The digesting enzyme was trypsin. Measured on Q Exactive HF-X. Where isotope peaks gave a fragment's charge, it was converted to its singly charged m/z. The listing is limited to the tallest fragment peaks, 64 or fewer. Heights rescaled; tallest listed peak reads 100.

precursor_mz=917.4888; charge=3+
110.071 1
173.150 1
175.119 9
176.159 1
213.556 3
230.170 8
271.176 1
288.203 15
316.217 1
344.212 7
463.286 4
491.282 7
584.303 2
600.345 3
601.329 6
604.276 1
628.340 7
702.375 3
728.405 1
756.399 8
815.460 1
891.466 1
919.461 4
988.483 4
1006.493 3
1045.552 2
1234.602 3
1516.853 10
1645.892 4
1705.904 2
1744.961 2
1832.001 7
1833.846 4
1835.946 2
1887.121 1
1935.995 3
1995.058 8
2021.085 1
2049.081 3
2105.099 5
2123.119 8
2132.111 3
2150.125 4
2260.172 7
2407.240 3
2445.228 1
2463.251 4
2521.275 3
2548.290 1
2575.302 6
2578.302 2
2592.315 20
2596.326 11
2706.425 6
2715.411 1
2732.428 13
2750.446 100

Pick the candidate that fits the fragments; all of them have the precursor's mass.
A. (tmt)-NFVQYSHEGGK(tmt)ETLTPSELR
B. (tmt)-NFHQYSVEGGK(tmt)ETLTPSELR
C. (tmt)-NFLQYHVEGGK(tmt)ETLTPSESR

It's B: (tmt)-NFHQYSVEGGK(tmt)ETLTPSELR. b and y ions that find a matching peak: 18 for A, 26 for B and 5 for C.

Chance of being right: 99%
Annotated peaks:
| m/z | ion |
|---|---|
| 110.071 | H immonium |
| 175.119 | y1+ |
| 230.170 | whole tag |
| 271.176 | y2-NH3+ |
| 288.203 | y2+ |
| 316.217 | a1+ |
| 344.212 | b1+ |
| 463.286 | a2+ |
| 491.282 | b2+ |
| 584.303 | y5-NH3+ |
| 600.345 | a3+ |
| 601.329 | y5+ |
| 628.340 | b3+ |
| 702.375 | y6+ |
| 728.405 | a4+ |
| 756.399 | b4+ |
| 815.460 | y7+ |
| 891.466 | a5+ |
| 919.461 | b5+ |
| 988.483 | b6-H2O+ |
| 1006.493 | b6+ |
| 1045.552 | y9+ |
| 1234.602 | b8+ |
| 1516.853 | y12+ |
| 1645.892 | y13+ |
| 1705.904 | b11+ |
| 1744.961 | y14+ |
| 1832.001 | y15+ |
| 1935.995 | b13+ |
| 1995.058 | y16+ |
| 2021.085 | a14+ |
| 2049.081 | b14+ |
| 2105.099 | y17-H2O+ |
| 2123.119 | y17+ |
| 2132.111 | b15-H2O+ |
| 2150.125 | b15+ |
| 2260.172 | y18+ |
| 2407.240 | y19+ |
| 2445.228 | b18-H2O+ |
| 2463.251 | b18+ |
| 2750.446 | precursor+ |